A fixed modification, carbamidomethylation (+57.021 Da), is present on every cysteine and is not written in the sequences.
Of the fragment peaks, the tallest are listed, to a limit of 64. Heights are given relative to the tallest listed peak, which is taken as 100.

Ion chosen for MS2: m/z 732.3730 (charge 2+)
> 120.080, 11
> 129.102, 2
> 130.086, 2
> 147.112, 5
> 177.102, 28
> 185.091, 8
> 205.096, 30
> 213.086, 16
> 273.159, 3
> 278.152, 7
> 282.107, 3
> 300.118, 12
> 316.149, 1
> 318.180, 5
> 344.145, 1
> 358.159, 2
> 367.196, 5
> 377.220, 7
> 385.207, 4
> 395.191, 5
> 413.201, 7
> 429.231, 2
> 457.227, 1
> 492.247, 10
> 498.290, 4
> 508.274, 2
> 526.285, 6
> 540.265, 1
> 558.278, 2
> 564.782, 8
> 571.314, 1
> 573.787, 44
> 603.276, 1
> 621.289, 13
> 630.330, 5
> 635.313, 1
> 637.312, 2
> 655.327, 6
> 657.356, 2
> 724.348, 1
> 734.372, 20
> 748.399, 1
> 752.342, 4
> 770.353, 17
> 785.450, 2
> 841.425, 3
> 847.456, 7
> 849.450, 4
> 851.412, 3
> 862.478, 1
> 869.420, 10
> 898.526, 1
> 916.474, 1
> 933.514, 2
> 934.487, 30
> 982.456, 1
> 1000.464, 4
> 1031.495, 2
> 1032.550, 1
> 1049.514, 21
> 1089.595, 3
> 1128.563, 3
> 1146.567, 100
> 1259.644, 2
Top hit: GFIPDSLLEDVMK
Est. probability: 99%
Mods: none; Molecular formula: C66H106N14O21S; Theoretical neutral mass: 1462.7378 Da; Precursor mass error: -4.3 ppm; Source protein: Ubiquitin carboxyl-terminal hydrolase MINDY-3 (MINDY3, Q9H8M7); Location: 321-333; Order not shown by the fragments: G1-F2
Fragment ions: y1 147.11 | y2 278.15 | y3 377.22 | y4 492.25 | y5 621.29 | y6 734.37 | y7 847.46 | y8 934.49 | y9 1049.51 | y10 1146.57 | y10^2 573.79 | y11 1259.64 | y11^2 630.33 | b2 205.10 | b3 318.18 | y1-H2O 129.10 | y1-NH3 130.09 | y5-H2O 603.28 | y8-H2O 916.47 | y9-H2O 1031.50 | y10-H2O 1128.56 | y10-H2O^2 564.78 | a2 177.10 | internal PD-CO 185.09 | internal PD 213.09 | internal PDS-H2O 282.11 | internal PDS 300.12 | internal DSL 316.15 | internal EDV 344.15 | internal LED 358.16 | internal IPDS 413.20 | internal DSLL 429.23 | internal LEDV 457.23 | internal PDSLL 526.29 | internal PDSLLE 655.33 | F immonium 120.08

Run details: Sample origin: Homo sapiens. Fragmentation type: HCD.